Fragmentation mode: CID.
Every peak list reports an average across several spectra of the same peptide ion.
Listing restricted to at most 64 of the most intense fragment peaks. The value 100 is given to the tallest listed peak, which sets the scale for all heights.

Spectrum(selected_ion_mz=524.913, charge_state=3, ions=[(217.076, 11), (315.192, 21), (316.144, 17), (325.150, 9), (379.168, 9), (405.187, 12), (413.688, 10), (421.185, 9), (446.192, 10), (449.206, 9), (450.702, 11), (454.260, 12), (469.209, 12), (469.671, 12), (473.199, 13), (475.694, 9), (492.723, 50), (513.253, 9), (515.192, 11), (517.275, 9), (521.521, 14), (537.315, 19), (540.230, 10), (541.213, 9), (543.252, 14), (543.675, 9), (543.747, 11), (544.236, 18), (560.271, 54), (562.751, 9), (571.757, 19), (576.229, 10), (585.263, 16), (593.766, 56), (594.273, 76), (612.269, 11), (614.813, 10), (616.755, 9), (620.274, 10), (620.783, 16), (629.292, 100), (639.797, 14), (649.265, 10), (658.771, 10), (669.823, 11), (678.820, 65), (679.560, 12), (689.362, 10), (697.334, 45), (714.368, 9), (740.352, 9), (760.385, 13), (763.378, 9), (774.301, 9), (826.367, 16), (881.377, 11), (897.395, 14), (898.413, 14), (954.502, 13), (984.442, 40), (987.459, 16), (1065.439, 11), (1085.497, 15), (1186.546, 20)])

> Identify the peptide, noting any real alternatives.
1. SEVATTSAEHDNVGR	99%

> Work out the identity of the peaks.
[(217.076, "b_2"), (316.144, "b_3"), (405.187, "y_7-NH3²⁺"), (413.688, "y_7²⁺"), (449.206, "y_8²⁺"), (492.723, "y_9²⁺"), (543.252, "y_10²⁺"), (543.747, "y_10²⁺ iso1"), (560.271, "y_5"), (585.263, "y_11-NH3²⁺"), (593.766, "y_11²⁺"), (594.273, "y_11²⁺ iso1"), (620.274, "y_12-H2O²⁺"), (620.783, "y_12-NH3²⁺"), (629.292, "y_12²⁺"), (669.823, "y_13-H2O²⁺"), (678.820, "y_13²⁺"), (697.334, "y_6"), (826.367, "y_7"), (897.395, "y_8"), (898.413, "y_8 iso1"), (984.442, "y_9"), (1085.497, "y_10"), (1186.546, "y_11")]

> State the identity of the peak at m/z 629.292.
mz=629.292; ion=y_12²⁺; description=the last 12 residues (ATTSAEHDNVGR), charge 2+

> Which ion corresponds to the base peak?
The ion observed at m/z 629.292 is y_12²⁺. It represents the last 12 residues (ATTSAEHDNVGR), charge 2+.

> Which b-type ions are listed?
b2 and b3.